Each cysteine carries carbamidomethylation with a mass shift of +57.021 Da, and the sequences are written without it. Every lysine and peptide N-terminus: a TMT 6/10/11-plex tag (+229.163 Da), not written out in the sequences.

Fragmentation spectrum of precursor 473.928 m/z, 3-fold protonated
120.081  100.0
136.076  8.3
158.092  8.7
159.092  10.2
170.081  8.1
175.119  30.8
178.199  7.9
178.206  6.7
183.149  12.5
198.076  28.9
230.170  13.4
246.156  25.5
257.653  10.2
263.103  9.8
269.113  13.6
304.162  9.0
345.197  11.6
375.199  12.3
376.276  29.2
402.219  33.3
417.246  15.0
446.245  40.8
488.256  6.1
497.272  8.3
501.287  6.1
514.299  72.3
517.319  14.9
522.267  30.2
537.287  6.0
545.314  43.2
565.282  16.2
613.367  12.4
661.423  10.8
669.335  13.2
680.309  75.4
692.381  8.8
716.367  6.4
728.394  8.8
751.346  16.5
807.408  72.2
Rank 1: DTVFDVPIER
Confidence in the match: near certain
PTMs: only the fixed ones
Calculated monoisotopic mass: 1418.7608 Da
Explained intensity: 56%
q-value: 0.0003
Organism: Mus musculus
Measured neutral mass: 1418.762 Da
Stretches of unproven order: none
Peak labels:
ion	m/z
y1 +R	175.119
y2 +E	304.162
y3 +I	417.246
y4 +P	514.299
y4++	257.653
y5 +V	613.367
y6 +D	728.394
b1 +D	345.197
b2 +T	446.245
b3 +V	545.314
b4 +F	692.381
b5 +D	807.408
y1-NH3	158.092
y4-NH3	497.272
a3	517.319
internal FD	263.103
imm(F)	120.081
whole tag	230.170

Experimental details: Origin (species): Mus musculus. Conditions of this sample: run type: fraction series; material: liver; genotype: Hlcs floxed; time: 24 h fasted; tmt mix: eGFP-injected control and iCre-injected Hlcs liver knockout; fraction: 18. The protease here was trypsin. Instrument: Orbitrap Fusion Lumos (fragmentation by HCD).